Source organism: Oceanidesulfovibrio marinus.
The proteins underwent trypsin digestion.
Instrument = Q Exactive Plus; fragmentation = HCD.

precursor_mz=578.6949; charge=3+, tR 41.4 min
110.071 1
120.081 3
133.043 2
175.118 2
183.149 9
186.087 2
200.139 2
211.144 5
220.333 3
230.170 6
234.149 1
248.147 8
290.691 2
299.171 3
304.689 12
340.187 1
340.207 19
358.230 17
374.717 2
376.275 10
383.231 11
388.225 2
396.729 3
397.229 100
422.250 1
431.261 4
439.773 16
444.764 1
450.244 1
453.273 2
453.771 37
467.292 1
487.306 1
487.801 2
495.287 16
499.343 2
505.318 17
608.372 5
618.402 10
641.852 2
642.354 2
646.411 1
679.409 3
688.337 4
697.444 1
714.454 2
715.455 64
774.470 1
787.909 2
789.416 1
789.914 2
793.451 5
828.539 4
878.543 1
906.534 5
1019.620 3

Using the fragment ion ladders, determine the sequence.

The precursor's neutral mass is 1733.063 Da, given m/z 578.6949 and charge 3+.

y series, read from the C-terminus, beginning at water plus a proton (19.018):
y1 376.275: +357.257 = K(+229.16)
y2 505.318: +129.043 = E
y3 618.402: +113.084 = L/I
y4 715.455: +97.053 = P
y5 828.539: +113.084 = L/I
Gap between the last y ion and the whole peptide (MH+): 905.53 = residues not identified by this step

Start at 1.007 (a proton) and follow the b series from the N-terminus:
b? 358.230: +357.223 = a gap (could be Q, or A + G, after taking off the terminal +229.16, in either order)
b? 495.287: +137.057 = H
b? 608.372: +113.085 = L/I
b? 679.409: +71.037 = A
b? 793.451: +114.042 = N
b? 906.534: +113.083 = L/I
b? 1019.620: +113.086 = L/I

Putting the steps together: [357.223 Da]HLANLLPLEK[TMT6plex]. This is not a full sequence. L = Leu or Ile.

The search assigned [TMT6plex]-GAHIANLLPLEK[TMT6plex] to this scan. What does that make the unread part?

- [TMT6plex]-GA: calculated 357.222, observed 357.223
Calculated mass 1733.061 Da; observed 1733.063 Da.

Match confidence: 0.99
Annotation: Imm-H (110.071); internal LP-CO (183.149); internal AN (186.087); internal LP (211.144); intact tag (230.170); b_3++ (248.147); internal IAN (299.171); b_4++ (304.689); internal PLE (340.187); b_5++ (340.207); b_2+ (358.230); y_1+ (376.275); b_6-H2O++ (388.225); b_6++ (397.229); b_7-H2O++ (444.764); internal LPLE (453.273); b_7++ (453.771); a_3+ (467.292); y_2-H2O+ (487.306); b_3+ (495.287); y_2+ (505.318); b_4+ (608.372); y_3+ (618.402); b_5+ (679.409); y_4-H2O+ (697.444); y_4+ (715.455); b_6+ (793.451); y_5+ (828.539); a_7+ (878.543); b_7+ (906.534); b_8+ (1019.620)
Another precursor seems to contribute: [TMT6plex]-VLGFQC[Carbamidomethyl]IGAGDVNR, 3+, precursor 578.98. Ions: y_1+ (175.118); b_3+ (499.343); b_4+ (646.411); y_7+ (688.337); b_5+ (774.470)